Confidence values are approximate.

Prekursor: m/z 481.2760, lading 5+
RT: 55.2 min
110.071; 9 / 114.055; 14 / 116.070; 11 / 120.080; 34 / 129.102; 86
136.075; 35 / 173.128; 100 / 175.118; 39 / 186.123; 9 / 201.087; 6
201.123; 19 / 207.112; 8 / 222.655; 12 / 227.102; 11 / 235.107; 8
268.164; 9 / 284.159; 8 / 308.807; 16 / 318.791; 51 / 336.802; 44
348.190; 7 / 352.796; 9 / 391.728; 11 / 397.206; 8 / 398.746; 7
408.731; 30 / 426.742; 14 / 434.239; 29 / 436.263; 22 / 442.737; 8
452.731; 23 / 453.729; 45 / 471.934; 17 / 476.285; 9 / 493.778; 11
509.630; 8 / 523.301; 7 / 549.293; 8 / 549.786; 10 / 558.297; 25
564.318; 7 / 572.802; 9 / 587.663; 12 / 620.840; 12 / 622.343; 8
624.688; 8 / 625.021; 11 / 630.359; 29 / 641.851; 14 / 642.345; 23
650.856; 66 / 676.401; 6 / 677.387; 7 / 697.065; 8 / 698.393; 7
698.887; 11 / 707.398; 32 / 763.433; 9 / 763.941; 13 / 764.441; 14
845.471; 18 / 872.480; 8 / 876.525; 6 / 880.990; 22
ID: (ac)-ASLTVKAYLLGKEDAAREIRR
ID confidence: confident, 99%
Intensity explained: 57%
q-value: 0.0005
Protein match: Sequestosome-1 (SQSTM1, Q13501)
Organism: Homo sapiens
Stretches of unproven order: T4-V5, A15-E18, I19-R20
Fragment ions:
- 114.055: b1
- 136.075: immonium Y
- 173.128: internal SL-CO
- 175.118: y1
- 186.123: internal GK
- 201.087: b2
- 201.123: internal SL
- 207.112: internal AY-CO
- 222.655: y3(2+)
- 235.107: internal AY
- 348.190: internal AYL
- 397.206: b4-H2O
- 434.239: y11(3+)
- 436.263: y7(2+)
- 471.934: y12(3+)
- 476.285: internal KAYL
- 493.778: y8(2+)
- 509.630: y13(3+)
- 549.293: y9-H2O(2+)
- 549.786: y9-NH3(2+)
- 558.297: y9(2+)
- 587.663: y15(3+)
- 622.343: y10(2+)
- 630.359: y16(3+)
- 641.851: y11-H2O(2+)
- 642.345: y11-NH3(2+)
- 650.856: y11(2+)
- 697.065: y18(3+)
- 698.393: y12-H2O(2+)
- 698.887: y12-NH3(2+)
- 707.398: y12(2+)
- 763.941: y13(2+)
- 764.441: y13(2+) 13C
- 845.471: y14(2+)
- 872.480: y15-NH3(2+)
- 880.990: y15(2+)

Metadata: The sample was prepared from Homo sapiens. Sample details: material: tumor tissue; clinical group: clear cell renal cell carcinoma; extract: HLA class II peptides (Tü39 and L243 immunoprecipitation). Enzyme field: none; sample not digested. MS/MS on LTQ Orbitrap, fragmentation by HCD.